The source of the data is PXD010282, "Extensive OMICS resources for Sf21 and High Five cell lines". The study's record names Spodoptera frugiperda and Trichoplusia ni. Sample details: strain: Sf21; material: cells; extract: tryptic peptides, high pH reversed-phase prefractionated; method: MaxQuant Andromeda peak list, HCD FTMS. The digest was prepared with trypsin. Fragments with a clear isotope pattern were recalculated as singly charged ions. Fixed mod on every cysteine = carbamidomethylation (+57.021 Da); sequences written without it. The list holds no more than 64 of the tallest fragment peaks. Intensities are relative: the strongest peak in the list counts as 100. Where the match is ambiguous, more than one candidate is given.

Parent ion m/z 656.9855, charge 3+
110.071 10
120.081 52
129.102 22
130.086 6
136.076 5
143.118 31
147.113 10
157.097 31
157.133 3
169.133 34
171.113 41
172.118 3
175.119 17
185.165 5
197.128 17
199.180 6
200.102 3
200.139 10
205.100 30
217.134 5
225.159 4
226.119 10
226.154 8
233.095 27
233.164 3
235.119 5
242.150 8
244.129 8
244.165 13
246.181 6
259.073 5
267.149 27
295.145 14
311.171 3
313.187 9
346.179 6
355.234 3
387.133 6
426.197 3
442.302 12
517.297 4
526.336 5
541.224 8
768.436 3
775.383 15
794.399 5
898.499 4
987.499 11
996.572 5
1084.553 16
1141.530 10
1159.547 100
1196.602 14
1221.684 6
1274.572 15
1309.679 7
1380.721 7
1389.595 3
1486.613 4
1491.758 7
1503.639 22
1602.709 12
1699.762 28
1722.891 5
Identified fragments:
| m/z | ion |
|---|---|
| 143.118 | a2 |
| 171.113 | b2 |
| 172.118 | b2 isotope |
| 175.119 | y1 |
| 311.171 | int. PVN |
| 426.197 | int. PVND |
| 517.297 | y3 |
| 541.224 | int. PVNDD |
| 775.383 | y5 |
| 1141.530 | y9-H2O |
| 1159.547 | y9 |
| 1274.572 | y10 |
| 1389.595 | y11 |
| 1486.613 | y12-NH3 |
| 1503.639 | y12 |
| 1602.709 | y13 |
| 1699.762 | y14 |
Candidate: AVVPVNDDPTADEEWRR (almost certain, 99%)
Modified residues: none
Chemical formula: C84H129N25O30
Calculated mass: 1967.9337 Da
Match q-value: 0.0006
Species: Spodoptera frugiperda